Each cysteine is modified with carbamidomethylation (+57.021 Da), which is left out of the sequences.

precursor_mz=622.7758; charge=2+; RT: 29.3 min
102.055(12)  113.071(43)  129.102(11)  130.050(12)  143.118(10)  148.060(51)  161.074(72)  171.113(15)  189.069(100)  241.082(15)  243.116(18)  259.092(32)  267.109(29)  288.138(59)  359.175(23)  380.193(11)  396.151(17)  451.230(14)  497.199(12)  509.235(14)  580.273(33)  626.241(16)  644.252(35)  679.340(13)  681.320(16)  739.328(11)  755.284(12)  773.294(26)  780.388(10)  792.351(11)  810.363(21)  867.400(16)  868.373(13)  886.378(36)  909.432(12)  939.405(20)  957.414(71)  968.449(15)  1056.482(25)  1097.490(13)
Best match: GMVAIEHETEE [confident]
PTMs: none | Molecular formula: C51H81N13O21S | Theoretical neutral mass: 1243.5391 Da | Cleavages seen: 8 of 10 | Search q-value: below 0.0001 | Protein: Large ribosomal subunit protein bL32 (rpmF, A0A0T7AMZ8) | Position in protein: 51-61 | Species: Prevotella intermedia
Fragment ions: E immonium = 102.055, y1-H2O = 130.050, VA-CO internal = 143.118, y1 = 148.060, a2 = 161.074, VA internal = 171.113, b2 = 189.069, y2-H2O = 259.092, EH internal = 267.109, b3 = 288.138, b4 = 359.175, IEH internal = 380.193, EHE internal = 396.151, AIEH internal = 451.230, EHET internal = 497.199, IEHE internal = 509.235, y5-H2O = 626.241, y5 = 644.252, y6-H2O = 755.284, y6 = 773.294, b8 = 867.400, y7-H2O = 868.373, y7 = 886.378, y8-H2O = 939.405, y8 = 957.414, b9 = 968.449, y9 = 1056.482, b10 = 1097.490

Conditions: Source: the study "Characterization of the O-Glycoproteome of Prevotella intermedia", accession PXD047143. Taxonomy: Prevotella intermedia ATCC 25611 = DSM 20706. Sample conditions: strain: ATCC 25611. The peptides come from proteins digested with trypsin. The data come from Orbitrap Fusion Lumos.